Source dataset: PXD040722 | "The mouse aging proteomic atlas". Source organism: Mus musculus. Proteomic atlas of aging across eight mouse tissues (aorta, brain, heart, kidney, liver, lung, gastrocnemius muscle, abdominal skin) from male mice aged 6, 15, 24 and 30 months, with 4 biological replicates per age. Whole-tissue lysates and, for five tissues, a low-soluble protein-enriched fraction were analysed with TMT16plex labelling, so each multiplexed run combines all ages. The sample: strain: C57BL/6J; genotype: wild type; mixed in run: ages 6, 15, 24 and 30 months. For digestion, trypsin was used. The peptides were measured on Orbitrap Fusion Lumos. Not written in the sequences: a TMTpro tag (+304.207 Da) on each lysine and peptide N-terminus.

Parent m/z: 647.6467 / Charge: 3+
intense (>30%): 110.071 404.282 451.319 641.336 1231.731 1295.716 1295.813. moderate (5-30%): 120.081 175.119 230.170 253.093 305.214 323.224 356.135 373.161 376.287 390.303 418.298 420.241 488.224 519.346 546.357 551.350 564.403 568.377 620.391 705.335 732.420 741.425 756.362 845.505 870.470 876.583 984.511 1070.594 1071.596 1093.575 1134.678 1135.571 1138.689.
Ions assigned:
- 110.071: H immonium
- 120.081: F immonium
- 175.119: y1
- 305.214: tag ion
- 376.287: a1
- 404.282: b1
- 551.350: b2
- 641.336: y6-CH4SO
- 705.335: y6
- 741.425: b3
- 756.362: y7-CH4SO
- 870.470: b4
- 984.511: b5
Leading candidate: VFW(kyn)ENHDPTQGM(ox)R [0.75] / VFW(kyn)ENHDP(ox)TQGMR [0.15]
Localization is not certain.
Taxon: Mus musculus; Measured neutral mass: 1939.918 Da